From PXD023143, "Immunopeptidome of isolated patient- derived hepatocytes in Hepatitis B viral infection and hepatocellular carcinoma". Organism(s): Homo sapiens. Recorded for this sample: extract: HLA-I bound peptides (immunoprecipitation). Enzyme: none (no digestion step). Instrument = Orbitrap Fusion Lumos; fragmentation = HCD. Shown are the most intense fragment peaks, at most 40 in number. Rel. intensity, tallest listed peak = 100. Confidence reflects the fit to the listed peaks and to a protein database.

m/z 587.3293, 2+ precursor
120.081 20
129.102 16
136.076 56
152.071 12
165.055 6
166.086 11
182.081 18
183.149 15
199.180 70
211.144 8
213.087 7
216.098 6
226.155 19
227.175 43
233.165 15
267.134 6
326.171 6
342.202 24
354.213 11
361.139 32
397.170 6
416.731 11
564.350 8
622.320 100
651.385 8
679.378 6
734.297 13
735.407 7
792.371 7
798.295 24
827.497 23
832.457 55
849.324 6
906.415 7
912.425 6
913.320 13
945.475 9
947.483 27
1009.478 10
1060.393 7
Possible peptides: {"LLDPLPKQSY": 0.99}
PTMs: none
Elemental formula: C55H88N12O16
Calculated monoisotopic mass: 1172.6441 Da
Bonds covered: 6 of 9
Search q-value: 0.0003
Protein match: 24-hydroxycholesterol 7-alpha-hydroxylase (CYP39A1, Q9NYL5)
Position in protein: 439-448
Taxon: Homo sapiens
Measured neutral mass: 1172.644 Da
Ion assignments:
136.08,Y immonium
182.08,y1+
183.15,int. PL-CO
199.18,a2+
211.14,int. PL
213.09,int. DP
216.10,int. QS
226.16,int. PK
227.18,b2+
326.17,int. LDP
342.20,b3+
354.21,int. PKQ
397.17,y3+
416.73,y7++
564.35,int. PLPKQ
622.32,y5+
651.39,int. PLPKQS
735.41,y6+
832.46,y7+
947.48,y8+